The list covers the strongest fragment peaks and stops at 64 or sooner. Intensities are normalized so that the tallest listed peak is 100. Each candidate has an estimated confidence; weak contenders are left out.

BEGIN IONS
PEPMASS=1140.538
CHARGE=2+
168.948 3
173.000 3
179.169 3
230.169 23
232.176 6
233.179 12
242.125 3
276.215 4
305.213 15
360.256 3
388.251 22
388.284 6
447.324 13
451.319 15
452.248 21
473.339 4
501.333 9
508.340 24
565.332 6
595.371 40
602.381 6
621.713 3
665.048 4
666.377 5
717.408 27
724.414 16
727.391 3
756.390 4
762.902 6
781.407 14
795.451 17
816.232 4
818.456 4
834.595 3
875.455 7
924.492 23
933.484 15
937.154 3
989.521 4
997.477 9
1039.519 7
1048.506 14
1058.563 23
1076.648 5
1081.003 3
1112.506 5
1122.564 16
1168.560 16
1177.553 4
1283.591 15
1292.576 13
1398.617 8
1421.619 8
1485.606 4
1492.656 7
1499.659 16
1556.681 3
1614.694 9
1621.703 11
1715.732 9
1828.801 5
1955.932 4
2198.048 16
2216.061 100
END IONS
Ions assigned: 451.32 (y1+ +K(tmtpro)); 508.34 (y2+ +G); 595.37 (y3+ +S); 724.41 (y4+ +E); 795.45 (y5+ +A); 924.49 (y6+ +E); 1039.52 (y7+ +D); 1168.56 (y8+ +E); 1283.59 (y9+ +D); 1398.62 (y10+ +D); 1499.66 (y11+ +T); 1614.69 (y12+ +D); 1715.73 (y13+ +T); 452.25 (b1+ +(tmtpro)-M(ox)); 565.33 (b2+ +I); 666.38 (b3+ +T); 781.41 (b4+ +D); 997.48 (b6+ +TD); 1112.51 (b7+ +D); 1485.61 (b10+ +EDE); 501.33 (b2-CH4SO+); 602.38 (b3-CH4SO+); 717.41 (b4-CH4SO+); 818.46 (b5-CH4SO+); 933.48 (b6-CH4SO+); 1048.51 (b7-CH4SO+); 1177.55 (b8-CH4SO+); 1292.58 (b9-CH4SO+); 1421.62 (b10-CH4SO+); 1492.66 (b11-CH4SO+); 1621.70 (b12-CH4SO+); 305.21 (tag ion)
Candidates, best first:
#1 (tmtpro)-M(ox)ITDTDDEDEAESGK(tmtpro): secure, 99%
Cleavages seen: 14 of 14; Measured neutral mass: 2279.061 Da; Residues whose order the peaks leave open: none

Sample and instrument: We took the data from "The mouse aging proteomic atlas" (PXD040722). Biological source: Mus musculus. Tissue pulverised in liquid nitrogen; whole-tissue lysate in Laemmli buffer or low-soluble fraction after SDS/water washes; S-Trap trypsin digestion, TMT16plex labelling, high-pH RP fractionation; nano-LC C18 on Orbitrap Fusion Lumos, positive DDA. Experimental condition: strain: C57BL/6J; genotype: wild type; mixed in run: ages 6, 15, 24 and 30 months. Proteolysis was carried out with trypsin. The measurements were made on Orbitrap Fusion Lumos.